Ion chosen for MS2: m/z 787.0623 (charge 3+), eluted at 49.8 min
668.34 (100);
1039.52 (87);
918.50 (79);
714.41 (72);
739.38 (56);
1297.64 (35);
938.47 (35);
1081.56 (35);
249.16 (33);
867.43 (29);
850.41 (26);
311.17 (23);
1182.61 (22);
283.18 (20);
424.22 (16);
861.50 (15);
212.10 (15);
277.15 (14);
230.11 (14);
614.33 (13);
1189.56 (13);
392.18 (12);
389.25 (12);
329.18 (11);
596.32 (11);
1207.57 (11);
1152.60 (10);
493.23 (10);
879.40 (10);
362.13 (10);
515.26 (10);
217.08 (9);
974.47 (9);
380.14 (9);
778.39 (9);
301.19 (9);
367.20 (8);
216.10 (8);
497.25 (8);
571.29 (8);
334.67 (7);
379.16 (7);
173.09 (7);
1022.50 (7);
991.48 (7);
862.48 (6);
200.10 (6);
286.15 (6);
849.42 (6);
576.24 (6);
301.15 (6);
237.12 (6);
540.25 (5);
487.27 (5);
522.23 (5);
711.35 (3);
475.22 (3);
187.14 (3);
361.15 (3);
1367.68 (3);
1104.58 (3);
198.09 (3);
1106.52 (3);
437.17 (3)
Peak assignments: 173.09 -> int. TA, 198.09 -> int. NT-H2O, 200.10 -> int. AQ, 212.10 -> b3-H2O, 216.10 -> int. NT, 230.11 -> b3, 286.15 -> int. VW, 301.15 -> int. TAQ, 301.19 -> a4, 311.17 -> b4-H2O, 329.18 -> b4, 334.67 -> y6++, 361.15 -> int. NTY-H2O, 367.20 -> y3, 379.16 -> int. NTY, 424.22 -> y4, 487.27 -> a5, 497.25 -> b5-H2O, 515.26 -> b5, 522.23 -> int. PFGGY, 571.29 -> y5, 614.33 -> b6, 668.34 -> y6, 711.35 -> b7-NH3, 739.38 -> y7, 850.41 -> y8-NH3, 867.43 -> y8, 938.47 -> y9, 974.47 -> b9-H2O, 1039.52 -> y10, 1106.52 -> b10, 1152.60 -> y11, 1189.56 -> b11-H2O, 1207.57 -> b11, 1367.68 -> y13
Interpretation: AGTVWVNTYNTITAQAPFGGYK
Match confidence: 0.99
Error: +0.3 ppm; Cleavages seen: 15 of 21; Protein match: Aldehyde dehydrogenase domain-containing protein (NEZAVI_LOCUS14082, A0A9P0HQM2); Order taken from the database: A1-T3, N7-Y9, G20-K22
Looks chimeric with: LYDTYGFPLDLTR (2+, m/z 787.40): 277.15 -> b2, 389.25 -> y3, 392.18 -> b3, 493.23 -> b4, 714.41 -> y6, 918.50 -> y8, 1081.56 -> y9, 1182.61 -> y10, 1297.64 -> y11

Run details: Sample origin: Nezara viridula. Sample conditions: material: salivary glands; sex and stage: mature female; extract: soluble protein extract, trypsin digest. The proteins were cleaved with trypsin. Spectra were acquired on Q Exactive Plus.